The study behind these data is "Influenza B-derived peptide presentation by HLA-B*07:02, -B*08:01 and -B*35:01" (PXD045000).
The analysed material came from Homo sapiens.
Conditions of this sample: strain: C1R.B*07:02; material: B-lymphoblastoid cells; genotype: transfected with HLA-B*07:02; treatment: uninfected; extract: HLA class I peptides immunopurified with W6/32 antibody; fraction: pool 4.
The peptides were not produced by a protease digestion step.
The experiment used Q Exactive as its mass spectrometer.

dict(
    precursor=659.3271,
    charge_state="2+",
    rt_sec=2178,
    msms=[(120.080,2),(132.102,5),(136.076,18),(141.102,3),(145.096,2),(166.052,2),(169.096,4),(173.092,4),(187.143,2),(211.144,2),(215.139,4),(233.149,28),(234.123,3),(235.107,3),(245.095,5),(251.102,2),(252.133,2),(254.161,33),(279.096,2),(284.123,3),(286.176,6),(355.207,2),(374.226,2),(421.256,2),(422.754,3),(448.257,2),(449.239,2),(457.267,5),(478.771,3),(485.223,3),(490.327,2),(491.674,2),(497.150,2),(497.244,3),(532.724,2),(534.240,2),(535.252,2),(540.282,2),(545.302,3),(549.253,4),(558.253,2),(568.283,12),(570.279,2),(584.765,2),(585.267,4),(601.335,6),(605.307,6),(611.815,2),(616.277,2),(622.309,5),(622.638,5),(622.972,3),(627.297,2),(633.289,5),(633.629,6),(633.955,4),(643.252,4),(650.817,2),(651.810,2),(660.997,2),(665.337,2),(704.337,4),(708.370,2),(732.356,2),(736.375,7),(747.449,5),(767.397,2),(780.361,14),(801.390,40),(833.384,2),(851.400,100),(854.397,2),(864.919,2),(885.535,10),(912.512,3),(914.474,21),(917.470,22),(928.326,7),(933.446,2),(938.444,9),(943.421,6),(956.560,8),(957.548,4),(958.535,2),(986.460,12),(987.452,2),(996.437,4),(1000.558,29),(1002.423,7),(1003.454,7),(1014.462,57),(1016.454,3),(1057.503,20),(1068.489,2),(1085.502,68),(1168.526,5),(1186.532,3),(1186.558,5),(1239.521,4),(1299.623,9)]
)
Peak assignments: 132.102 [y1 +L] | 233.149 [y2 +T] | 169.096 [b2 +AP] | 568.283 [b5 +RNE] | 665.337 [b6 +P] | 736.375 [b7 +A] | 851.400 [b8 +D] | 1014.462 [b9 +Y] | 1085.502 [b10 +A] | 1186.558 [b11 +T] | 215.139 [y2-H2O] | 286.176 [y3-H2O] | 449.239 [y4-H2O] | 732.356 [y7-H2O] | 833.384 [b8-H2O] | 585.267 [b11-NH3++] | 141.102 [a2] | 1057.503 [a10] | 650.817 [parent-NH3++] | 145.096 [internal AT-CO] | 173.092 [internal AT] | 235.107 [internal YA] | 251.102 [internal DY-CO] | 254.161 [internal PR] | 279.096 [internal DY] | 284.123 [internal PAD] | 497.244 [internal PRNE] | 136.076 [imm Y]
Candidates: {"APRNEPADYATL": 0.99}
Modifications: none | Chemical formula: C57H88N16O20 | Precursor mass error: +2.7 ppm | Intensity explained: 52% | Cleavages seen: 8 of 11 | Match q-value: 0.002 | Species: Homo sapiens